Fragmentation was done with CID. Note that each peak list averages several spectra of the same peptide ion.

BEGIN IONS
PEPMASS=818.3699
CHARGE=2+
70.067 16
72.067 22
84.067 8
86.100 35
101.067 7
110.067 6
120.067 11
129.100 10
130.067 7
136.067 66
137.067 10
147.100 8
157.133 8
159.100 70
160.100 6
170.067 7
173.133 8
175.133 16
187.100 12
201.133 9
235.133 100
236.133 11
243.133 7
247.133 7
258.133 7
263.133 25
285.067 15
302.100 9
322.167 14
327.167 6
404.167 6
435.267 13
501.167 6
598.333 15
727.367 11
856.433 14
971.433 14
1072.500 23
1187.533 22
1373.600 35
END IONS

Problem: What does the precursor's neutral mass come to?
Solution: It comes to 1634.725 Da, via (m/z − 1.00728) × 2.

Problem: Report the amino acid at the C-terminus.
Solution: R, that is, arginine.

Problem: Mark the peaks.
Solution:
435.267 y3
598.333 y4
727.367 y5
856.433 y6
971.433 y7
1072.500 y8
1187.533 y9
1373.600 y10
263.133 b2

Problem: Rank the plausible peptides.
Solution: YVWDTDEEYLFR, probability 99%

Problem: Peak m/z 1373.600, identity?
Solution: m/z 1373.600: y10, the last 10 residues (WDTDEEYLFR), charge 1+.

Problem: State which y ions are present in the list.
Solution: y3, y4, y5, y6, y7, y8, y9 and y10.

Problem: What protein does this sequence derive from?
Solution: Collectrin (Cltrn, Q9ESG3), residues 40 to 51.

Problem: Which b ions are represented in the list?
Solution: b2.